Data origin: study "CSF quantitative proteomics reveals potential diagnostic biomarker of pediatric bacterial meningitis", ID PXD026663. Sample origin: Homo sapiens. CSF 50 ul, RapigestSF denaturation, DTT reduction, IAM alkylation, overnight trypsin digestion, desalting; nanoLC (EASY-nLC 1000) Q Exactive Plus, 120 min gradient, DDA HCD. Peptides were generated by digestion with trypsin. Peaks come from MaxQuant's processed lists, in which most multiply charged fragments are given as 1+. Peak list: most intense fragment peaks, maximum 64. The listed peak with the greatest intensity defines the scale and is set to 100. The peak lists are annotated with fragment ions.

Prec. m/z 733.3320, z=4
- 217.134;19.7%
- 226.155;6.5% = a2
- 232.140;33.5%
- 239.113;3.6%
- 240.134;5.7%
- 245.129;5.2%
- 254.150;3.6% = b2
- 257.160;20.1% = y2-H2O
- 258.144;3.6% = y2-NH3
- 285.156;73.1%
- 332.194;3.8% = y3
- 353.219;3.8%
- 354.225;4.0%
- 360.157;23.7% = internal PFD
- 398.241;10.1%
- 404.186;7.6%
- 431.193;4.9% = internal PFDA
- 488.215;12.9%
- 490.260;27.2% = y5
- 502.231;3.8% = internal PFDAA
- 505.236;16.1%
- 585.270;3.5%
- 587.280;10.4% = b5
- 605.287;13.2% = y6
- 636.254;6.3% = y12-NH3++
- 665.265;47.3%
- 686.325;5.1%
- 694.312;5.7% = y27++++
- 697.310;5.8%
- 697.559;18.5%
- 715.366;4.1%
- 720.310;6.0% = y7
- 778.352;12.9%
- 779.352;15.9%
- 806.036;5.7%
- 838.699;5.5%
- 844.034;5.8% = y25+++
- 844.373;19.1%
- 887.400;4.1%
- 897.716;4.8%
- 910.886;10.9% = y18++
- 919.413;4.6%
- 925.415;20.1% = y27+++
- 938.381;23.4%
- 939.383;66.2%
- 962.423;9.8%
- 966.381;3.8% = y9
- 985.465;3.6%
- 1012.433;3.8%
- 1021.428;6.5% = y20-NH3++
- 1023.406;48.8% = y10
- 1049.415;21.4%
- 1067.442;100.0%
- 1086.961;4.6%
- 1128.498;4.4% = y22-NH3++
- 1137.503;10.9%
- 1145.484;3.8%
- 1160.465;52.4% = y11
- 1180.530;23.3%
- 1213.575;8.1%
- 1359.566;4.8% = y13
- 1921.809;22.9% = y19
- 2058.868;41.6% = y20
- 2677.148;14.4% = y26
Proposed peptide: [+57.0215]-VPFDAATLHTSTAMAAQHGMDDDGTGQK
Conf.: 0.75
Observed mass: 2929.299 Da